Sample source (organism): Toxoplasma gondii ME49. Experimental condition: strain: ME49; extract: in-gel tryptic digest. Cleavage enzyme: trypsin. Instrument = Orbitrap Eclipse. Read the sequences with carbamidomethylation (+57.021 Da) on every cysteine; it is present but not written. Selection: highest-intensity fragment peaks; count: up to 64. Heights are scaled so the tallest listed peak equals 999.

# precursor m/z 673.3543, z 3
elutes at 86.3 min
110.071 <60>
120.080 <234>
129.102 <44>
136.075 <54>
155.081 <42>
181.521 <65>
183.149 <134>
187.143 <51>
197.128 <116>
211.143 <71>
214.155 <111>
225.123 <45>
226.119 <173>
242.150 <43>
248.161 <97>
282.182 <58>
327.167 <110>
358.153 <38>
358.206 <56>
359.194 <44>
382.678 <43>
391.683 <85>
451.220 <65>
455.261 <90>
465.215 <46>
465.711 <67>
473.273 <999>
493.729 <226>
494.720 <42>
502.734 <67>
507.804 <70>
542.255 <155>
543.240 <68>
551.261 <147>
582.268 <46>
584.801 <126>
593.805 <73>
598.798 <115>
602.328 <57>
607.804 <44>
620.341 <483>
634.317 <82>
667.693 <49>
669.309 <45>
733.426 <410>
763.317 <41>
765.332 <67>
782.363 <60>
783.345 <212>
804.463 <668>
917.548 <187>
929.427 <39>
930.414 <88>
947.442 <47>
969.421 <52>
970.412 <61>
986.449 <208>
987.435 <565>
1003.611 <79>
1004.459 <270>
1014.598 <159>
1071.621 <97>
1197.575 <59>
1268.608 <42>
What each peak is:
248.161 → y2 +TK
473.273 → y4 +PQ
620.341 → y5 +F
733.426 → y6 +L
804.463 → y7 +A
917.548 → y8 +L
1014.598 → y9 +P
507.804 → y9^2+
1071.621 → y10 +G
242.150 → b2 +QL
947.442 → b8
1004.459 → b9 +G
502.734 → b9^2+
551.261 → b10^2+ +P
607.804 → b11^2+ +L
129.102 → y1-H2O
358.206 → y3-H2O
359.194 → y3-NH3
455.261 → y4-H2O
602.328 → y5-H2O
225.123 → b2-NH3
582.268 → b5-NH3
782.363 → b7-H2O
783.345 → b7-NH3
391.683 → b7-H2O^2+
929.427 → b8-H2O
930.414 → b8-NH3
465.215 → b8-H2O^2+
465.711 → b8-NH3^2+
986.449 → b9-H2O
987.435 → b9-NH3
493.729 → b9-H2O^2+
542.255 → b10-H2O^2+
1197.575 → b11-NH3
598.798 → b11-H2O^2+
1268.608 → b12-NH3
634.317 → b12-H2O^2+
214.155 → a2
155.081 → internal-GP
183.149 → internal-PL-CO
211.143 → internal-PL
226.119 → internal-PQ
282.182 → internal-PLA
327.167 → internal-PQT
358.153 → internal-GYH
110.071 → Imm-H
120.080 → Imm-F
136.075 → Imm-Y
Candidate peptides:
#1 QLGYHSNFGPLALFPQTK, probability 0.99
Precursor mass error: -0.5 ppm
Matched intensity: 88%
From protein: Kelch repeat-containing protein (TGME49_229000, A0A125YP46)
Observed mass: 2017.041 Da
Order taken from the database: Q1-L2, G3-F8, P15-Q16, T17-K18